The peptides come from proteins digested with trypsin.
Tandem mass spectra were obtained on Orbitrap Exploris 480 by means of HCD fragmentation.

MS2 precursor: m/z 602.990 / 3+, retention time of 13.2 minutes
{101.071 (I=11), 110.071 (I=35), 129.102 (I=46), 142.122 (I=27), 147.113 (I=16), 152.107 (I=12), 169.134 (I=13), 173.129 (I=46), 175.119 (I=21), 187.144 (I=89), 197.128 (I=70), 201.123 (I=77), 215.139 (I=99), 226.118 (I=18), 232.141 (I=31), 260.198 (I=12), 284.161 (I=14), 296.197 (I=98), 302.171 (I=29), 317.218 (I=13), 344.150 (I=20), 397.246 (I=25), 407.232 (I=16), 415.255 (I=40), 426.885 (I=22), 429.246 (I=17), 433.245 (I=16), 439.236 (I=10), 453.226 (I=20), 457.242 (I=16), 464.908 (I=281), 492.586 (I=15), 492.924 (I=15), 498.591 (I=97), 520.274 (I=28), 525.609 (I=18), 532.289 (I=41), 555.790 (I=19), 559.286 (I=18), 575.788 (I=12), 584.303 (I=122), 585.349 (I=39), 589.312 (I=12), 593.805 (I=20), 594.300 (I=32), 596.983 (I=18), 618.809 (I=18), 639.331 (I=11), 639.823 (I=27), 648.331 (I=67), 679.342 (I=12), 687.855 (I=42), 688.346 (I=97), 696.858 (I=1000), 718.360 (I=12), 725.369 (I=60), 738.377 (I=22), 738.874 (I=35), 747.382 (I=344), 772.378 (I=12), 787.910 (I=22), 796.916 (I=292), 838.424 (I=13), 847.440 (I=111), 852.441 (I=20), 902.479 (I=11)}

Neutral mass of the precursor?
Neutral mass = 3 × (m/z − 1.00728) = 1805.948 Da.

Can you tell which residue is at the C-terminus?
It is arginine (R).

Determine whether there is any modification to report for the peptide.
Negative.

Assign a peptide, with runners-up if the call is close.
  LTVTPQGAHLASGGREGR (99%)

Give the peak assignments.
- imm. Q, 101.071
- imm. H, 110.071
- int TV-28, 173.129
- y1, 175.119
- a2, 187.144
- b2-18, 197.128
- int TV, 201.123
- b2, 215.139
- int PQ, 226.118
- y2, 232.141
- int TVT-18, 284.161
- b3-18, 296.197
- int TVT, 302.171
- b4-18, 397.246
- b4, 415.255
- y15^3, 498.591
- y10^2, 520.274
- y11^2, 555.790
- y12-17^2, 575.788
- y12^2, 584.303
- precursor-18^3, 596.983
- y13-18^2, 639.331
- y13-17^2, 639.823
- y13^2, 648.331
- y14-18^2, 687.855
- y14-17^2, 688.346
- y14^2, 696.858
- y7, 718.360
- y15-18^2, 738.377
- y15-17^2, 738.874
- y15^2, 747.382
- y16-18^2, 787.910
- y16^2, 796.916
- y17^2, 847.440
- y9, 902.479